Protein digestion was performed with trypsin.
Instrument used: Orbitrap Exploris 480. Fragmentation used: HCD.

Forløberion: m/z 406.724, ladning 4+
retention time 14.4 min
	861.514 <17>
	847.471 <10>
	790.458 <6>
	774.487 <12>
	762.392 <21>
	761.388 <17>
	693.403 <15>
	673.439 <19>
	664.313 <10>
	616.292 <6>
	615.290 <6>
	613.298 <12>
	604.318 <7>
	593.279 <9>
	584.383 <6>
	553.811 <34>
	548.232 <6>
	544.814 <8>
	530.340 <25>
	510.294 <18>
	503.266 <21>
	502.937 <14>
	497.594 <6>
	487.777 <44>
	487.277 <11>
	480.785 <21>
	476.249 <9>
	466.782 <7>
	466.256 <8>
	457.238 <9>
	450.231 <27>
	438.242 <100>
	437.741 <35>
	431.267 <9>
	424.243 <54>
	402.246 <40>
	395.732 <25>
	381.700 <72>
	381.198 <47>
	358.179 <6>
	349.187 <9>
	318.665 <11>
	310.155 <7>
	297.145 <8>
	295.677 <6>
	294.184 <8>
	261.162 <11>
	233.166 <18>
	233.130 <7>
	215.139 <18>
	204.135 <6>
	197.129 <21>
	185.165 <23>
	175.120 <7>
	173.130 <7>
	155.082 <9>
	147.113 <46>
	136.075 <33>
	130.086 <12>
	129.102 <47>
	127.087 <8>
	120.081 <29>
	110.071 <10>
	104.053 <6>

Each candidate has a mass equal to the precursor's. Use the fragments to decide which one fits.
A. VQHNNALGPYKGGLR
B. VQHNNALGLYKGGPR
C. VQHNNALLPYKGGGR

A, sequence VQHNNALGPYKGGLR. b and y ions matched to peaks: 13 for A, 10 for B and 8 for C.

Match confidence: 99%
Annotation: 110.071 -> H immonium, 136.075 -> Y immonium, 175.120 -> y1+, 297.145 -> b5++, 349.187 -> int YKG, 395.732 -> y7++, 402.246 -> y4+, 424.243 -> y8++, 457.238 -> b9-H2O++, 466.256 -> y13+++, 480.785 -> y9++, 530.340 -> y5+, 593.279 -> b5+, 664.313 -> b6+, 693.403 -> y6+, 790.458 -> y7+, 847.471 -> y8+